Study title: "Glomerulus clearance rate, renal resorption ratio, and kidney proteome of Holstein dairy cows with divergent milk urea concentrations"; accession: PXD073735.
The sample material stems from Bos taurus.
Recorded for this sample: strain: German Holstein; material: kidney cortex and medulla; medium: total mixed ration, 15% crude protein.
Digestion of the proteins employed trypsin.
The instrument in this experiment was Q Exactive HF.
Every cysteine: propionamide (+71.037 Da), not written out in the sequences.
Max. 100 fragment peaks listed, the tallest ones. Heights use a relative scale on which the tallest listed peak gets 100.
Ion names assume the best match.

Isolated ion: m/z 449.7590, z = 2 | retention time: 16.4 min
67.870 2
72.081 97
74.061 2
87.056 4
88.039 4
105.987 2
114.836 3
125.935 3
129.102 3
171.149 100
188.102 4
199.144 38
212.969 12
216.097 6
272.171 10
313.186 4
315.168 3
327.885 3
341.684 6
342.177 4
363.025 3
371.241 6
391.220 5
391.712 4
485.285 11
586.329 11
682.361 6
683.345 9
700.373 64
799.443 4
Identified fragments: 72.08 -> Imm-V | 74.06 -> Imm-T | 87.06 -> Imm-N | 171.15 -> a2 | 188.10 -> internal-NT-CO | 199.14 -> b2 | 216.10 -> internal-NT | 272.17 -> y2 | 313.19 -> b3 | 315.17 -> internal-VNT | 341.68 -> y6-H2O^2 | 342.18 -> y6-NH3^2 | 371.24 -> y3 | 391.22 -> y7-H2O^2 | 391.71 -> y7-NH3^2 | 485.29 -> y4 | 586.33 -> y5 | 682.36 -> y6-H2O | 683.35 -> y6-NH3 | 700.37 -> y6 | 799.44 -> y7
Possible sequences:
- VVNTNVPR	0.99
Mods: none
Molecular formula: C38H67N13O12
Backbone bonds with an ion: 6 of 7
Protein: Macrophage migration inhibitory factor (MIF, P80177)
Precursor neutral mass: 897.503 Da
Peptide ends: one end was not made by the enzyme